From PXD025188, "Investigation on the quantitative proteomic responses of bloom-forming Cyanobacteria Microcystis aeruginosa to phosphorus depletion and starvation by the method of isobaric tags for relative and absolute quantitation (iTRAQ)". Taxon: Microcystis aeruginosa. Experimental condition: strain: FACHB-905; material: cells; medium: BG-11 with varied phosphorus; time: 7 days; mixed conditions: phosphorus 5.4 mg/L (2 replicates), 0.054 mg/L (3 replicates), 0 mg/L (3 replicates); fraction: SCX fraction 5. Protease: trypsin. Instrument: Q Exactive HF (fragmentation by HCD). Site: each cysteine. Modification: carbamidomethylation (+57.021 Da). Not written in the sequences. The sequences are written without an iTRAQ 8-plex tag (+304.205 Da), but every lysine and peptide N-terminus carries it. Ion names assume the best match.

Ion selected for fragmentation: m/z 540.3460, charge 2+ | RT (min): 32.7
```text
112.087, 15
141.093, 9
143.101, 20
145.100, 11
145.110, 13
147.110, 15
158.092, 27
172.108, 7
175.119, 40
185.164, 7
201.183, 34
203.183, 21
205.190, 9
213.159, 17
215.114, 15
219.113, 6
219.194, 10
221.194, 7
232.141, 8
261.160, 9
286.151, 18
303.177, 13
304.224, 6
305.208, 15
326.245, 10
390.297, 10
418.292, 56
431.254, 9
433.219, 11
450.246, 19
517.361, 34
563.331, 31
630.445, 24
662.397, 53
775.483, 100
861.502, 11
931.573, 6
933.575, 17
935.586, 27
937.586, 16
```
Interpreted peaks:
- 175.119: y1
- 232.141: y2
- 303.177: y3
- 450.246: y4
- 563.331: y5
- 662.397: y6
- 418.292: b1
- 517.361: b2
- 630.445: b3
- 158.092: y1-NH3
- 215.114: y2-NH3
- 286.151: y3-NH3
- 433.219: y4-NH3
- 390.297: a1
- 185.164: int VL-CO
- 213.159: int VL
- 219.113: int FA
- 261.160: int LF
- 112.087: Imm-R-NH3
Top candidate: LVLFAGR
Confidence: very high
Close rivals: none in contention
Elemental formula: C44[13C]7H86N13[15N]O11; Error: -2.9 ppm; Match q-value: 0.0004; Protein's organism: Microcystis aeruginosa; Measured neutral mass: 1078.677 Da; Residues whose order the peaks leave open: none